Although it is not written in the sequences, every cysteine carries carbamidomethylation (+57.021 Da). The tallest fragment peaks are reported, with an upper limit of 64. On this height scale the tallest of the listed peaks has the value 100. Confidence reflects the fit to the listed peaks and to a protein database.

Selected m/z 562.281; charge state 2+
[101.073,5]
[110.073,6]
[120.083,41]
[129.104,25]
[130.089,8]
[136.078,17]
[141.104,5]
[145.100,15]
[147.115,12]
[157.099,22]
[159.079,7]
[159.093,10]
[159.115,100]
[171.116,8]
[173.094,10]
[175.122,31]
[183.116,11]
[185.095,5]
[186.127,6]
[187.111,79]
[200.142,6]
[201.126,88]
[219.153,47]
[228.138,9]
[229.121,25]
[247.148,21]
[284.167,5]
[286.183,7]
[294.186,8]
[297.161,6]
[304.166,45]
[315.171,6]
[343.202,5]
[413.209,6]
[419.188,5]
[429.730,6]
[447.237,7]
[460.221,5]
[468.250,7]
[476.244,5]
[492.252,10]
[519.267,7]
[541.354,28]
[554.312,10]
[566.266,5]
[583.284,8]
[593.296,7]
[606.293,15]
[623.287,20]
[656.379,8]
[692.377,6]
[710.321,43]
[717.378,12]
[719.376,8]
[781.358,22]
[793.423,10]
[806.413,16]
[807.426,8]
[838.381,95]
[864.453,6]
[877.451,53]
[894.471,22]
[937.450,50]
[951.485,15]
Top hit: SVVGASGFDER
Confidence: 0.99
Share of listed intensity explained: 50% | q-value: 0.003 | Observed mass: 1122.547 Da | Peptide ends: one end was not made by the enzyme | Residues the ladder does not order: S1-V2, F8-D9
Matched peaks:
- 175.122: y1
- 304.166: y2
- 566.266: y4
- 623.287: y5
- 710.321: y6
- 781.358: y7
- 838.381: y8
- 937.450: y9
- 187.111: b2
- 286.183: b3
- 343.202: b4
- 460.221: y9-H2O^2
- 159.115: a2
- 129.104: int. VG-CO
- 157.099: int. VG
- 159.079: int. AS
- 228.138: int. VGA
- 315.171: int. VGAS
- 120.083: immonium F

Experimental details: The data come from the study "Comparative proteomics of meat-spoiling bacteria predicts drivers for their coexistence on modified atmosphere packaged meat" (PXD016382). Experimental condition: material: bacterial cells; medium: meat simulation medium; time: exponential growth phase. The proteins had been digested by trypsin. The instrument was Q Exactive HF-X, and the fragmentation method was HCD.